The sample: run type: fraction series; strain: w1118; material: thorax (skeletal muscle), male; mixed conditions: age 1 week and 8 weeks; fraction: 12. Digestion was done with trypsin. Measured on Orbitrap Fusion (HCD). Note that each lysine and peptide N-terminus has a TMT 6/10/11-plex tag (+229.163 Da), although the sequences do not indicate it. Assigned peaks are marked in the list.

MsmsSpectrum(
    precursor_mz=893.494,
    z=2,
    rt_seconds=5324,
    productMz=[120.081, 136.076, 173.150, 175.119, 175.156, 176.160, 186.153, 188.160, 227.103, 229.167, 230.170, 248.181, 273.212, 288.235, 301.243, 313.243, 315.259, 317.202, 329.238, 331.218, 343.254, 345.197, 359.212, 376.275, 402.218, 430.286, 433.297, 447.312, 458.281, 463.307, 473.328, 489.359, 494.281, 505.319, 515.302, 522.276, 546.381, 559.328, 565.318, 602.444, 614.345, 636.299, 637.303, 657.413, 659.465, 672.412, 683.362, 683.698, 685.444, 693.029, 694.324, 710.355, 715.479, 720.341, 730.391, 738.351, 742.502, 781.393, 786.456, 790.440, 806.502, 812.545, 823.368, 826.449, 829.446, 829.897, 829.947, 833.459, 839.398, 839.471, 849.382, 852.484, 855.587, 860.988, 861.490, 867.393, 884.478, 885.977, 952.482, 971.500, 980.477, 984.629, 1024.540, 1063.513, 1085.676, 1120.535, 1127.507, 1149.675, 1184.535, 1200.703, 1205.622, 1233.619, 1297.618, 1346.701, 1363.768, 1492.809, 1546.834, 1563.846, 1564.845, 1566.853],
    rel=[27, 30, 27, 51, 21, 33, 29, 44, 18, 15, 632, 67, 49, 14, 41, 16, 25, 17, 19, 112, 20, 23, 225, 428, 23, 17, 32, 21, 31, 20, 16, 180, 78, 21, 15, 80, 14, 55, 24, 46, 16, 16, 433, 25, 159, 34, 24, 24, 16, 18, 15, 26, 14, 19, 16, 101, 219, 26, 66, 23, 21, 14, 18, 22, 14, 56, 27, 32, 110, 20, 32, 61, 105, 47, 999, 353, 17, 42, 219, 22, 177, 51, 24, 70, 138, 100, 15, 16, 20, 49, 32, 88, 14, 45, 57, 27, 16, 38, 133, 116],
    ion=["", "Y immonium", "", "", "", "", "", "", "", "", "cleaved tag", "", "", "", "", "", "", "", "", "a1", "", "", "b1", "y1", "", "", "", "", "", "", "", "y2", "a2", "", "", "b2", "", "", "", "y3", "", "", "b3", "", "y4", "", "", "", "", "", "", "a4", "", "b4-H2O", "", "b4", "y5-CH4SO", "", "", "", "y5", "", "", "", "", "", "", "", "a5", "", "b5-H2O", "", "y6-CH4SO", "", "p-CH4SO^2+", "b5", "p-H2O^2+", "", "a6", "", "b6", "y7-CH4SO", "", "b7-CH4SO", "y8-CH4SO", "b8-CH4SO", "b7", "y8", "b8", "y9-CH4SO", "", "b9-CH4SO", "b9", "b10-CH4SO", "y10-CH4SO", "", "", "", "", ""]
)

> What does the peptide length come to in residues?
It contains 11 residues.

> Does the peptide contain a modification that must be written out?
Yes. Modification list: oxidation on M7.

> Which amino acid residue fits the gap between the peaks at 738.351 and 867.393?
The gap comes to 129.042. The residue that fits is glutamate (E), residue mass 129.043.

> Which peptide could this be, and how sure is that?
#1 EYDTEIM(ox)GLLK	90%

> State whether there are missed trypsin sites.
There are none.

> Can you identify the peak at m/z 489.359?
Ion: y2. m/z: 489.359. Corresponds to the last 2 residues (LK), charge 1+.

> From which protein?
Succinate dehydrogenase assembly factor 2-A, mitochondrial (CG14757, Q4V5I9), residues 134 to 144.

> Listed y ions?
y1, y2, y3, y4, y5 and y8.